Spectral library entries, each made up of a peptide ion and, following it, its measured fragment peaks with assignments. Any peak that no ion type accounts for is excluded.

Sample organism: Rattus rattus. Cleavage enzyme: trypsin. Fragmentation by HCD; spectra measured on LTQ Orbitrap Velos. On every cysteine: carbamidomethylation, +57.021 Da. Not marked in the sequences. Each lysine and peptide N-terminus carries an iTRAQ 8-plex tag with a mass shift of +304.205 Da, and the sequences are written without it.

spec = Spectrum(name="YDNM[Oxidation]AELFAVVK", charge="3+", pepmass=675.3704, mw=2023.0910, masses=np.array([102.055, 191.118, 201.088, 219.114, 233.166, 261.161, 305.210, 332.200, 451.316, 468.274, 550.384, 583.301, 649.453, 697.345, 720.491, 780.382, 844.381, 851.422, 915.417, 980.461, 1044.458, 1157.547]), heights=np.array([180, 113, 133, 137, 138, 108, 184, 126, 875, 407, 650, 525, 214, 1000, 156, 176, 413, 125, 259, 363, 531, 131]), assignment=["imm. E", "internal FA-CO", "internal AE", "internal FA", "internal LF-CO", "internal LF", "whole tag", "internal LFA", "y1", "b1", "y2", "b2", "y3", "b3", "y4", "b4-CH4SO", "b4", "b5-CH4SO", "b5", "b6-CH4SO", "b6", "b7"])
Reliability: 0.99